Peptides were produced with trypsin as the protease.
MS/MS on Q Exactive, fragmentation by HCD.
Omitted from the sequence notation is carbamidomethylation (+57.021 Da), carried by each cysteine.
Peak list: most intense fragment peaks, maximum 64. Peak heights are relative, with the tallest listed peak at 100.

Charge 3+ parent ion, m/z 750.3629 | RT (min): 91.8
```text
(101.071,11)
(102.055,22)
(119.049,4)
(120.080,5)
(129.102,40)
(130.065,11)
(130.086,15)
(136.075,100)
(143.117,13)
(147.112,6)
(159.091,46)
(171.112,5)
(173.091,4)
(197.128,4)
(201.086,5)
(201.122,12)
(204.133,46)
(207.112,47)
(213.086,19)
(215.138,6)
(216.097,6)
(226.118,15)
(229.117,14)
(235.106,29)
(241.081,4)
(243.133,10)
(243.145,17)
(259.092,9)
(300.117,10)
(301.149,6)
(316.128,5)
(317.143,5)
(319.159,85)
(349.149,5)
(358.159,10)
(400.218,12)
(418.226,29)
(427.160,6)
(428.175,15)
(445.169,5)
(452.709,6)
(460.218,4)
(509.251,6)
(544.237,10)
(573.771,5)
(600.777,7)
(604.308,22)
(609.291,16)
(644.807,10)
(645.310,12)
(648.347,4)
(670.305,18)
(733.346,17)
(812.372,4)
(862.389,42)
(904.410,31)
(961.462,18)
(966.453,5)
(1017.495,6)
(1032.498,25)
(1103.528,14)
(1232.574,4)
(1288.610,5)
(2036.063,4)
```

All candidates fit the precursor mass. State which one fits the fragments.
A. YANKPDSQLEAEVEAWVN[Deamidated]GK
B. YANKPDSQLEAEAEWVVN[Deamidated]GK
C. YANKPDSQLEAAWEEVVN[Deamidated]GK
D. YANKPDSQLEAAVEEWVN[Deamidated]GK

Choice D (YANKPDSQLEAAVEEWVN[Deamidated]GK).

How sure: near certain, 99%
Fragment ions:
mz,ion
136.075,imm Y
319.159,y3
207.112,a2
159.091,imm W
204.133,y2
862.389,y7
129.102,y1-H2O
904.410,b8
235.106,b2
418.226,y4
1032.498,y9
604.308,y5
102.055,imm E
213.086,internal PD
961.462,y8
670.305,internal PDSQLE
243.145,internal NK
733.346,y6
609.291,b11^2
428.175,internal PDSQ
130.086,y1-NH3
1103.528,y10
229.117,internal VE
143.117,internal AV-CO
645.310,b12^2 13C
400.218,y4-H2O
201.122,internal VE-CO
101.071,imm Q
544.237,internal VEEW
243.133,internal LE
358.159,internal VEE
644.807,b12^2
300.117,internal PDS
259.092,internal EE
600.777,b11-NH3^2
147.112,y1
301.149,y3-H2O
509.251,b9^2
216.097,internal SQ
452.709,b8^2
215.138,internal LE-CO
427.160,internal EEW-H2O
1017.495,b9
573.771,b10^2
445.169,internal EEW
171.112,internal AV
349.149,b3
201.086,internal EA
1288.610,b12
316.128,internal EW
460.218,b4-NH3
1232.574,y11
241.081,internal EE-H2O
173.091,internal EA-CO